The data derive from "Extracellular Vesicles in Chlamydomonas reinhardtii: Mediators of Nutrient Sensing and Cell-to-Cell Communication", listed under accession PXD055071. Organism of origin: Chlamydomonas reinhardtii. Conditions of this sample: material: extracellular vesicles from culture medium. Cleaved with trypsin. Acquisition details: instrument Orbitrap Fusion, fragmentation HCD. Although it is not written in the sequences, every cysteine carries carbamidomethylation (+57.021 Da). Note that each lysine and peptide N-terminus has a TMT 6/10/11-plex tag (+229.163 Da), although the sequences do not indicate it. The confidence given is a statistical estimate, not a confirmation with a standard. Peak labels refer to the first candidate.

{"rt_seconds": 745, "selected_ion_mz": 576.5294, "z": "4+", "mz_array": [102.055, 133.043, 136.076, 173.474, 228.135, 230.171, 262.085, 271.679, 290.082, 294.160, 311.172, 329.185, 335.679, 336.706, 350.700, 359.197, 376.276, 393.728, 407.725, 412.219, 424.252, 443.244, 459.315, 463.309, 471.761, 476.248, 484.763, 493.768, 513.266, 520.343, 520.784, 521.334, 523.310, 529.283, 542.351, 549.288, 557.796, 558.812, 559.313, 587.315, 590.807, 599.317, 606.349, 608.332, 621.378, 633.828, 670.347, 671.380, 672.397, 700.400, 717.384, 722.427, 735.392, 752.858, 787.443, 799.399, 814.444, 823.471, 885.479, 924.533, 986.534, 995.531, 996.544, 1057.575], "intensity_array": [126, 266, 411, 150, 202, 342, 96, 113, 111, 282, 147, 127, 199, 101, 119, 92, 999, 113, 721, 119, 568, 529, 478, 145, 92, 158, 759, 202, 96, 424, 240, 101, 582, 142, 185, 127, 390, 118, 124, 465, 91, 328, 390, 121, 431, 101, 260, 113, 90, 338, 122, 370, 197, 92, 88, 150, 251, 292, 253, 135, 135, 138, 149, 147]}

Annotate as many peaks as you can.
376.276 y1, 484.763 b7-H2O++, 407.725 b5++, 523.310 y2, 424.252 b2, 443.244 b6++, 459.315 y2-CH4SO, 587.315 b3, 136.076 imm(Y), 557.796 b9++, 606.349 y3-CH4SO, 230.171 tag ion, 700.400 b4, 599.317 b10-H2O++, 294.160 b3++, 133.043 imm(C(cam)), 670.347 y3, 885.479 b6, 814.444 b5, 228.135 internal LN, 493.768 b7++, 335.679 y3++, 735.392 y4-CH4SO, 1057.575 b8, 529.283 b8++, 986.534 b7, 549.288 b9-NH3++, 102.055 imm(E), 350.700 b4++, 290.082 internal CE, 262.085 internal TC, 752.858 b12++

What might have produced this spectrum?
GHYLNATAGTCEEM(ox)M(ox)K - 0.99